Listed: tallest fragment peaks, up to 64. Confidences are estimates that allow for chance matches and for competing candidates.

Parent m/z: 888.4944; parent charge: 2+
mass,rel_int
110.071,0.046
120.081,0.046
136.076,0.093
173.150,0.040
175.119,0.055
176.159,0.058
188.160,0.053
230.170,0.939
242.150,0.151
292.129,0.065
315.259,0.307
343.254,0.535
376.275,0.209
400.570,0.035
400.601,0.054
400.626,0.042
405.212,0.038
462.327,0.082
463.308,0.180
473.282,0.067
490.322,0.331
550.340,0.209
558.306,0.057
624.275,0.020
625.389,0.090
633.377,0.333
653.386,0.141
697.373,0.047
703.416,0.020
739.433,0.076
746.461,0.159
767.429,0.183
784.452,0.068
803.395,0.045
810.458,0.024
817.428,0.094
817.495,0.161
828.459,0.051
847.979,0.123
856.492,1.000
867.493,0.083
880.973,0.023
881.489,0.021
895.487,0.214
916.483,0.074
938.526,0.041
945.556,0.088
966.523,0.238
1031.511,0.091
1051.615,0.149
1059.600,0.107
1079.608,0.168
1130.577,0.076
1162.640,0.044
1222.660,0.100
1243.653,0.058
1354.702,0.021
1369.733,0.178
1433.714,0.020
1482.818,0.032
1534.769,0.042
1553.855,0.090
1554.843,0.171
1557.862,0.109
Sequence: [+229.1629]-IFYNQAIM[+15.9949]SSK[+229.1629]
Match confidence: 99%
Monoisotopic mass: 1774.9693 Da
Precursor mass error: +2.8 ppm
Matched intensity: 77%
Bonds covered: 10 of 10
Measured neutral mass: 1774.974 Da
Order not shown by the fragments: none
Peak labels:
mz,ion
856.492,precursor-CH4SO++
230.170,whole tag
343.254,b1+
633.377,y4-CH4SO+
490.322,b2+
315.259,a1+
966.523,b6+
895.487,b5+
376.275,y1+
550.340,y3+
767.429,b4+
463.308,y2+
1369.733,y10-CH4SO+
1079.608,b7+
817.495,y6-CH4SO+
746.461,y5-CH4SO+
1051.615,a7+
653.386,b3+
1059.600,y8-CH4SO+
1222.660,y9-CH4SO+
136.076,imm. Y
625.389,a3+
945.556,y7-CH4SO+
867.493,a5+
462.327,a2+
739.433,a4+
697.373,y4+
120.081,imm. F
1162.640,b8-CH4SO+
938.526,a6+
810.458,y5+
881.489,y6+

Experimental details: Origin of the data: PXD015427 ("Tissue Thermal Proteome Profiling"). Sample: Rattus norvegicus. Digestion of the proteins employed trypsin. Acquisition details: instrument Q Exactive, fragmentation HCD.